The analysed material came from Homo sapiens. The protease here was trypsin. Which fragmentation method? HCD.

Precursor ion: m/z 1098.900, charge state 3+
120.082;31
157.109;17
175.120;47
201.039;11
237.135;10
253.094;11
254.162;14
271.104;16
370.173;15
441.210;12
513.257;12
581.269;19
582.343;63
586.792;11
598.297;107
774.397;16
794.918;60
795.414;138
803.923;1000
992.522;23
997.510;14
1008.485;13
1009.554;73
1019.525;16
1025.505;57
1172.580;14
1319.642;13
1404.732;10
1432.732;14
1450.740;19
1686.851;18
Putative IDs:
* ARLLYEANLPEN(+0.98)FRRPQTDQAVEFFIR	25%
* ARLLYEAN(+0.98)LPENFRRPQTDQAVEFFIR	20%
* ARLLYEANLPENFRRPQTDQAVEFFIR as its M+1 isotope	15%
* something unlisted	40%
Fragment annotation, taking the likeliest candidate: 803.92 is y13 2+, 795.41 is y13-NH3 2+, 1009.55 is y8, 582.34 is y4, 794.92 is y13-H2O 2+, 175.12 is y1, 120.08 is F immonium, 992.52 is y8-NH3, 1450.74 is y12, 157.11 is y1-H2O, 254.16 is int RP, 1432.73 is y12-H2O